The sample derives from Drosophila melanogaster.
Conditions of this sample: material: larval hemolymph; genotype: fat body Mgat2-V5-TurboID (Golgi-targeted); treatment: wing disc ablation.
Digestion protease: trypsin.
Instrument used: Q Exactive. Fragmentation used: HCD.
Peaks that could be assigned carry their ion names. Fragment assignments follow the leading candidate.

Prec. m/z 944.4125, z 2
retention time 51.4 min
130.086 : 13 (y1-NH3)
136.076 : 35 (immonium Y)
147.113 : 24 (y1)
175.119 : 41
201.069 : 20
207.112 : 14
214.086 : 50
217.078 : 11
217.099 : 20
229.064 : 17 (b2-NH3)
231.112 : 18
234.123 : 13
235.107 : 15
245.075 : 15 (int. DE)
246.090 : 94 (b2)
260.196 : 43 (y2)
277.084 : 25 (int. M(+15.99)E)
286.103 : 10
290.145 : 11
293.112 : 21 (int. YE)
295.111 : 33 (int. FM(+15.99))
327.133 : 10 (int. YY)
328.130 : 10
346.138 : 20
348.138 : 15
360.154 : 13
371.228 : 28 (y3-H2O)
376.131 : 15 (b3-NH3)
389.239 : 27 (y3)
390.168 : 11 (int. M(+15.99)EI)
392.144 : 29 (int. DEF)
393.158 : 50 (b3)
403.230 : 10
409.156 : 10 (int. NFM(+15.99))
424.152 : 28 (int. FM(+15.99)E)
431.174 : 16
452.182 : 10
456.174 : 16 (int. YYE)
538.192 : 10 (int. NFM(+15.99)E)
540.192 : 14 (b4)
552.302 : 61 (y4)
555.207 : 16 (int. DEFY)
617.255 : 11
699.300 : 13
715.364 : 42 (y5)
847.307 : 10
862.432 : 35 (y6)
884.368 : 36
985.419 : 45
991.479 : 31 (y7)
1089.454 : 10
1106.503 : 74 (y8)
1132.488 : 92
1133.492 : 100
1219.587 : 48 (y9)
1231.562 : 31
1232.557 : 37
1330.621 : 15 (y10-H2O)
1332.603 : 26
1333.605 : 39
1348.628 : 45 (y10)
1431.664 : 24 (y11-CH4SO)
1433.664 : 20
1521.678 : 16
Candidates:
1) MNFM(+15.99)EIDEFYYELK	99%
Modifications: oxidation on M4
Cleavages seen: 12 of 13
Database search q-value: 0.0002
Species: Drosophila melanogaster
Precursor neutral mass: 1886.810 Da